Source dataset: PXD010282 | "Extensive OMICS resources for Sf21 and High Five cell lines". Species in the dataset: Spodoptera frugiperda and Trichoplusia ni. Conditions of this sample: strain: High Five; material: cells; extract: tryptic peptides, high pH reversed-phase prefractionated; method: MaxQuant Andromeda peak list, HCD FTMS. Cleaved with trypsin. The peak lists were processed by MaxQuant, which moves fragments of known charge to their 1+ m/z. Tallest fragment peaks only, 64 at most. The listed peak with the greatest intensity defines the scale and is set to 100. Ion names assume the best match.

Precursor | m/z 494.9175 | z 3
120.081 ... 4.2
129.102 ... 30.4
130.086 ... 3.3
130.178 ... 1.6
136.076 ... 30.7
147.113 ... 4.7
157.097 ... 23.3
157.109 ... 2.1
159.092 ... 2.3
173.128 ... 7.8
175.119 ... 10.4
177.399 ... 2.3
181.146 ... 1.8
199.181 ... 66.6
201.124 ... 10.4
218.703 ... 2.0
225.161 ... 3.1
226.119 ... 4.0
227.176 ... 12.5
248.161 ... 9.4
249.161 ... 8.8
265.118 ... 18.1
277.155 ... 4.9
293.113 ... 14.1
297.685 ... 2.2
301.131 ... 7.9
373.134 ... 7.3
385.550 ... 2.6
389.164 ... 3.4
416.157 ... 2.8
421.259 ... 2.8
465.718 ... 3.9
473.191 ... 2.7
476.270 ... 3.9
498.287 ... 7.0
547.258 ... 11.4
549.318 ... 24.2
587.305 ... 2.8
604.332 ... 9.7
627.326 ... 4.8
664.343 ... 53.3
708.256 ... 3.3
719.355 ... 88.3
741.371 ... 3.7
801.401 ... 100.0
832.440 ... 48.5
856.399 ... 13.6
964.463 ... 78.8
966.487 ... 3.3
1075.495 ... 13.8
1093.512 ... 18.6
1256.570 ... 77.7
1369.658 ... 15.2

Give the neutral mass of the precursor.
The neutral mass is 1481.731 Da, from (m/z − 1.00728) × 3.

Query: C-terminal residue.
Arginine, i.e. R.

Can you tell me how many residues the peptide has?
11 residues long.

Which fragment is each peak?
y1 175.12, y3 421.26, y4 549.32, y5 664.34, y6 801.40, y7 964.46, y8 1093.51, y8^2 547.26, y9 1256.57, y10 1369.66, b2 227.18, y1-H2O 157.11, y8-H2O 1075.50, a2 199.18, int LY-CO 249.16, int YE-CO 265.12, int LY 277.16, int YE 293.11, int YH 301.13, int YHD 416.16, immonium F 120.08, immonium Y 136.08

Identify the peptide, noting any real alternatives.
LLYEYHDQFVR
Chance of being right: 99%

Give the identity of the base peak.
Ion y6 is the peak at m/z 801.401: the last 6 residues (HDQFVR), charge 1+.

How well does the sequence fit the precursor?
Taking 494.9174 as the calculated m/z, the error equals +0.2 ppm.

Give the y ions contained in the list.
y1, y3, y4, y5, y6, y7, y8, y9 and y10.

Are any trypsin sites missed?
It has none.